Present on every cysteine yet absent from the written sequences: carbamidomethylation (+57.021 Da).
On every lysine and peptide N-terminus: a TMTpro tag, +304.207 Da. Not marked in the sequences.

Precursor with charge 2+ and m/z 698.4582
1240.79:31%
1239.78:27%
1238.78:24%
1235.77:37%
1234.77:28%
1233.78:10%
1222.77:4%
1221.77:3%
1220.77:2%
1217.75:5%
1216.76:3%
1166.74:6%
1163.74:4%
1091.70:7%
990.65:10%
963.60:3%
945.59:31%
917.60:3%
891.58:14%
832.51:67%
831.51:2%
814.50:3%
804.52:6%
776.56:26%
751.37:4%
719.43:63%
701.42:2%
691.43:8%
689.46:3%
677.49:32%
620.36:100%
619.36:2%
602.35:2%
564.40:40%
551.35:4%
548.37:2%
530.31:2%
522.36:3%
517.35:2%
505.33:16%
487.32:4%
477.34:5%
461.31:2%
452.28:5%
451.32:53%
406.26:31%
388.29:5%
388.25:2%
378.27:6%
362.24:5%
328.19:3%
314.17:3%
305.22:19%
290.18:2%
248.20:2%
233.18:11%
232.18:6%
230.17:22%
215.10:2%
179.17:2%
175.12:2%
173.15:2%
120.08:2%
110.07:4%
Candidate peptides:
* TVDVLLK: 99%
Modified residues: only the fixed ones
Chemical formula: C52[13C]14H116N10[15N]4O17
Calculated monoisotopic mass: 1394.8994 Da
Precursor mass error: +1.8 ppm
Protein match: TATA-binding protein-associated factor 172 (BTAF1, O14981)
Residues: 390-396
Taxon: Homo sapiens
Stretches of unproven order: none
Fragment assignments: b3 = 620.36, b5 = 832.51, b4 = 719.43, y1 = 451.32, y2 = 564.40, y3 = 677.49, b6 = 945.59, b1 = 406.26, y4 = 776.56, tag ion = 305.22, b2 = 505.33, y5 = 891.58, y6 = 990.65, a4 = 691.43, a5 = 804.52, a1 = 378.27, a2 = 477.34, b2-H2O = 487.32, int. VDV = 314.17, int. DVL = 328.19, parent-H2O++ = 689.46, b5-H2O = 814.50, a6 = 917.60, int. VD = 215.10, b4-H2O = 701.42, b3-H2O = 602.35

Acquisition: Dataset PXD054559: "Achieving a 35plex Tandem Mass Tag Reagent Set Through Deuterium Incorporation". Sample species: Homo sapiens. Sample details: material: cells. enzyme=trypsin. Note that fragmentation was by HCD.